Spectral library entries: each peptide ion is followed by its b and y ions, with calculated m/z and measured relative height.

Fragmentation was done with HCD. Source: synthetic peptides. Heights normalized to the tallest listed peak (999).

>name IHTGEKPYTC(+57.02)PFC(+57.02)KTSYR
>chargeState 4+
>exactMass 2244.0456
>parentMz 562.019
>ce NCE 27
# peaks
175.119: 24 y1+
251.150: 366 b2+
263.635: 11 y4++
327.682: 19 y5++
333.682: 10 b6++
338.182: 8 y2+
352.198: 50 b3+
382.208: 11 b7++
407.697: 20 y6++
409.219: 6 b4+
425.214: 42 y3+
463.740: 8 b8++
514.264: 14 b9++
526.262: 154 y4+
527.239: 223 y12+++
529.758: 201 y8++
538.262: 38 b5+
569.938: 35 y13+++
573.938: 6 b14+++
594.279: 44 b10++
607.620: 10 b15+++
609.773: 31 y9++
612.952: 10 y14+++
631.959: 109 y15+++
636.631: 6 b16+++
642.806: 17 b11++
654.357: 64 y5+
660.297: 132 y10++
665.641: 999 y16+++
711.328: 101 y17+++
716.340: 28 b12++
741.829: 69 y11++
790.355: 268 y12++
796.355: 17 b13++
814.388: 69 y6+
854.403: 19 y13++
918.924: 7 y14++
947.435: 8 y15++
961.456: 10 y7+
1058.509: 33 y8+
1218.539: 7 y9+

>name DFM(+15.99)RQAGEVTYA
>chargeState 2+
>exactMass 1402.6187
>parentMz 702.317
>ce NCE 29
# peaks
253.118: 979 y2+
263.103: 84 b2+
354.166: 185 y3+
383.171: 24 b6++
411.682: 56 b7++
453.234: 25 y4+
476.203: 411 b8++
525.737: 149 b9++
566.239: 75 b4+
576.261: 405 b10++
639.298: 19 y6+
657.793: 40 b11++
694.298: 114 b5+
765.335: 324 b6+
822.356: 184 b7+
951.399: 999 b8+
994.495: 26 y9+
1050.467: 549 b9+
1151.515: 573 b10+

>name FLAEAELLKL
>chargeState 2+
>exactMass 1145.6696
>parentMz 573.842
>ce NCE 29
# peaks
132.102: 221 y1+
260.197: 132 y2+
261.160: 432 b2+
686.445: 148 y6+
774.403: 66 b7+
815.487: 182 y7+
886.524: 999 y8+
999.608: 111 y9+

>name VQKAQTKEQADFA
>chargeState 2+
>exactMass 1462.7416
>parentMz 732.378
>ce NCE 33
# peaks
228.134: 999 b2+
237.123: 445 y2+
352.150: 55 y3+
427.266: 330 b4+
521.288: 96 b9++
551.246: 45 y5+
555.325: 131 b5+
556.807: 121 b10++
614.320: 479 b11++
618.815: 340 y11++
656.373: 76 b6+
680.289: 35 y6+
687.854: 153 b12++
784.468: 57 b7+
808.384: 149 y7+
909.431: 228 y8+
913.510: 70 b8+
1037.490: 156 y9+
1041.569: 91 b9+
1108.527: 378 y10+
1112.606: 72 b10+
1227.633: 120 b11+
1236.622: 394 y11+

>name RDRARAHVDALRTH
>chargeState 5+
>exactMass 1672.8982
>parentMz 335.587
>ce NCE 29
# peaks
129.066: 1 y2++
156.077: 420 y1+
167.096: 11 b4+++
199.787: 2 y5+++
207.116: 8 y3++
214.622: 62 b3++
219.130: 71 b5+++
242.809: 9 b6+++
250.140: 11 b4++
257.124: 91 y2+
263.658: 56 y4++
271.152: 17 y7+++
272.135: 142 b2+
288.495: 144 b7+++
299.177: 260 y5++
316.839: 38 y8+++
321.518: 59 b8+++
328.191: 24 b5++
340.518: 35 y9+++
356.690: 208 y6++
359.860: 999 b9+++
363.710: 39 b6++
383.539: 180 b10+++
406.225: 64 y7++
413.226: 123 y3+
416.230: 20 y11+++
421.234: 25 b11+++
432.239: 68 b7++
468.264: 7 y12+++
473.268: 12 b12+++
474.754: 13 y8++
481.773: 10 b8++
499.274: 6 b4+
510.273: 20 y9++
526.310: 82 y4+
539.287: 37 b9++
574.805: 15 b10++
597.347: 61 y5+
631.347: 8 b11++
709.398: 7 b12++
712.374: 84 y6+
811.442: 11 y7+